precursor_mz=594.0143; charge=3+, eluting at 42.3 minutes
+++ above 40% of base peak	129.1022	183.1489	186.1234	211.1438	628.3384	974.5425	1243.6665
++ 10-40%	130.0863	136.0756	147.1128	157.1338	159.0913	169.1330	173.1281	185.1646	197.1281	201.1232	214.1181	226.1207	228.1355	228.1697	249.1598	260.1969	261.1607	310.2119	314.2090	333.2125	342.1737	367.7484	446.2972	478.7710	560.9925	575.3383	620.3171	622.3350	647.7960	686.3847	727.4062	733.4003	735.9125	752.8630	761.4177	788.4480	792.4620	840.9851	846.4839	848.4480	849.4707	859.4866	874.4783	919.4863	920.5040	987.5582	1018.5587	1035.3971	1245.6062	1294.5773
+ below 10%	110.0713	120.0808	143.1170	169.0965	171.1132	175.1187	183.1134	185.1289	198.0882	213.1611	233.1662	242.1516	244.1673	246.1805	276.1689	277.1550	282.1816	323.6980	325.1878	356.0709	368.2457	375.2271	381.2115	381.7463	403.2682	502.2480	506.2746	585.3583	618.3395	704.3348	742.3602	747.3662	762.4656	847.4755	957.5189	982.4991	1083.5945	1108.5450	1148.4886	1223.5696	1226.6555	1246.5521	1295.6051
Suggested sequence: VPIVKPQVASWELSVK - 0.99
PTMs: none
Calculated mass: 1779.0295 Da
Precursor error: -4.7 ppm
Share of listed intensity explained: 34%
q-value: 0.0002
Source protein: Propionyl-CoA carboxylase alpha chain, mitochondrial (PCCA, A0A3Q1LYL5)
Location: 551-566
Organism: Bos taurus
Order taken from the database: P6-Q7
Fragment annotation: 129.1022 (y1-H2O); 130.0863 (y1-NH3); 147.1128 (y1); 159.0913 (immonium W); 169.1330 (a2); 197.1281 (b2); 228.1697 (y2-H2O); 246.1805 (y2); 310.2119 (b3); 325.1878 (int(PQV)); 333.2125 (y3); 381.2115 (y6++); 381.7463 (b7++); 446.2972 (y4); 560.9925 (y15+++); 575.3383 (y5); 622.3350 (y11++); 686.3847 (y12++); 727.4062 (y13-NH3++); 735.9125 (y13++); 761.4177 (y6); 792.4620 (y14++); 840.9851 (y15++); 848.4480 (y7); 919.4863 (y8); 1018.5587 (y9); 1243.6665 (y11)
Likely interfering peptide: NVQILNMVTR (2+, m/z 594.33): 175.1187 (y1); 214.1181 (b2); 342.1737 (b3); 506.2746 (y4); 620.3171 (y5); 733.4003 (y6); 846.4839 (y7); 974.5425 (y8)

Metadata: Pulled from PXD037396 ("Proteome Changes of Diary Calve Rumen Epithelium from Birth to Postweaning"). Taxon: Bos taurus. The sample: strain: Holstein; material: rumen epithelium. Protease: trypsin. MS instrument: Q Exactive HF | fragmentation: HCD.